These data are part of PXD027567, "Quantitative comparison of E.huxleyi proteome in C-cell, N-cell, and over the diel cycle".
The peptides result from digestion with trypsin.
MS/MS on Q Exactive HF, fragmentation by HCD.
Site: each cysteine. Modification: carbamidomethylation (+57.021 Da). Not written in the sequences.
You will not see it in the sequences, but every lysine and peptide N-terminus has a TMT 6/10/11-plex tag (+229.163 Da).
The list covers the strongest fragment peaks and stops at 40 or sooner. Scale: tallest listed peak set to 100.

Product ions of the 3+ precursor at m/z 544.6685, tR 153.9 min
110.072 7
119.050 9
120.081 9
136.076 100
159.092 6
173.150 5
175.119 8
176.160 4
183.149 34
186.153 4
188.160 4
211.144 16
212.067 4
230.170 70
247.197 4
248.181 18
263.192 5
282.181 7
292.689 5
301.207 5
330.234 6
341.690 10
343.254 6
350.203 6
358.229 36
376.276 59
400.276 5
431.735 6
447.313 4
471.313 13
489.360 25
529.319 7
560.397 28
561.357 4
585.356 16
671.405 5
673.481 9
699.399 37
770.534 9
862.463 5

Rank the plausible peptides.
QLNNYPLALK (99%)

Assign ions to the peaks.
136.076  Imm-Y
183.149  int(PL-CO)
211.144  int(PL)
230.170  intact tag
282.181  int(PLA)
330.234  a1
358.229  b1
376.276  y1
471.313  b2
489.360  y2
560.397  y3
585.356  b3
671.405  a4
673.481  y4
699.399  b4
770.534  y5
862.463  b5

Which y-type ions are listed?
y1, y2, y3, y4 and y5.

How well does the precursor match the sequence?
The error is +1.5 ppm relative to the theoretical m/z of 544.6677.

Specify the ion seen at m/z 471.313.
The identity of the m/z 471.313 peak is b2: the first 2 residues (QL), charge 1+.